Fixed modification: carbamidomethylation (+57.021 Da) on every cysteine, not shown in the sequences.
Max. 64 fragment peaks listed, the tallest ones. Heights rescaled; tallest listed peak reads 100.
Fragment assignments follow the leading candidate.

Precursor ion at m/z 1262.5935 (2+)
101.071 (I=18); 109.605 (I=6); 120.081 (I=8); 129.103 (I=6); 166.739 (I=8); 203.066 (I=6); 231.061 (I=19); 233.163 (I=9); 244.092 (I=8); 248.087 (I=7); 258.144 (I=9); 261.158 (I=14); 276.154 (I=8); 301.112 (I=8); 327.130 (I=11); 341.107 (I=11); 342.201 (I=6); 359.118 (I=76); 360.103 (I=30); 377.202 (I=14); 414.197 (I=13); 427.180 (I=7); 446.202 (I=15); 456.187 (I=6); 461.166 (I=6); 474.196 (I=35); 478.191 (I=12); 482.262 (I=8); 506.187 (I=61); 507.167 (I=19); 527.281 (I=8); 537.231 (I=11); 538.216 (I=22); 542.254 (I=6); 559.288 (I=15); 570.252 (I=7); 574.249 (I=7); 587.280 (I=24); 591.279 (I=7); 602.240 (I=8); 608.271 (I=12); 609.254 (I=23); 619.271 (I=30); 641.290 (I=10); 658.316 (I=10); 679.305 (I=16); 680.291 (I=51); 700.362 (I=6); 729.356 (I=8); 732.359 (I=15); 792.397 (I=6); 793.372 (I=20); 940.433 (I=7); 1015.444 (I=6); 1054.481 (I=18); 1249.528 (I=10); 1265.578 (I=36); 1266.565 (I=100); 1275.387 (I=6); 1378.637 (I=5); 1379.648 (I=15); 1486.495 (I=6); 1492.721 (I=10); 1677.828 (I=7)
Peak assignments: 276.154 -> y2, 377.202 -> y3, 537.231 -> y4, 608.271 -> y5, 679.305 -> y6, 792.397 -> y7, 1054.481 -> y9, 1266.565 -> y11, 1379.648 -> y12, 1492.721 -> y13, 1677.828 -> y15, 231.061 -> b2, 359.118 -> b3, 506.187 -> b4, 619.271 -> b5, 732.359 -> b6, 129.103 -> y1-H2O, 258.144 -> y2-H2O, 1249.528 -> y11-NH3, 341.107 -> b3-H2O, 602.240 -> b5-NH3, 1015.444 -> b9-NH3, 203.066 -> a2, 478.191 -> a4, 591.279 -> a5, 233.163 -> internal FL-CO, 244.092 -> internal DQ, 261.158 -> internal FL, 301.112 -> internal DGQ, 342.201 -> internal LLD, 414.197 -> internal LDGQ, 101.071 -> imm. Q, 120.081 -> imm. F
Shortlist:
1. DDQFLLDGQLLPDN[Deamidated]FIAACTEK, secure
Precursor error: -4.5 ppm
Matched intensity: 57%
Neutral mass: 2523.172 Da
Order taken from the database: G8-Q9, P12-D13, N14-F15, E21-K22

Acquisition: The sample analysed here came from Homo sapiens. Peptides were produced with trypsin as the protease. Fragmentation was done with HCD.